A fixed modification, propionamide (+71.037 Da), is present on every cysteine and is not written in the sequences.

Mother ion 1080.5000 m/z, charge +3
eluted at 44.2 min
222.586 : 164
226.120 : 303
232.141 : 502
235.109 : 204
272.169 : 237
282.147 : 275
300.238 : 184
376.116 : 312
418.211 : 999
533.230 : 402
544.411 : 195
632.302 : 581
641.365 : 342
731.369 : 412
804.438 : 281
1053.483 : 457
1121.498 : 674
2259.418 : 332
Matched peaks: y2 +GR (232.141), y4 +GE (418.211), y5 +D (533.230), y6 +V (632.302), y7 +V (731.369), y10 +CTD (1121.498), b2 +YA (235.109), int. PQ (226.120), int. DEM (376.116)
Assignment: YALDEMPTTLPQGTINMNQCTDVVDGEGR - 90%
Mods: only the fixed ones
Error: +6.2 ppm
Matched intensity: 64%
Protein match: Myosin phosphatase Rho-interacting protein (MPRIP, Q6WCQ1)
Location: 84-112
Organism: Homo sapiens
Measured neutral mass: 3238.478 Da
Order not fixed by the main ion series: Y1-A2, L3-Q19, C20-D22, G26-E27, G28-R29

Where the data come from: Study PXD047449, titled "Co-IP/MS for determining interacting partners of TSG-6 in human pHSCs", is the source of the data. Species of origin: Homo sapiens. Conditions of this sample: material: primary hepatic stellate cells; treatment: recombinant His-tagged TSG-6; time: 2 h; extract: anti-His tag co-immunoprecipitation. Protein cleavage by trypsin. Fragmentation: HCD; instrument: Orbitrap Fusion.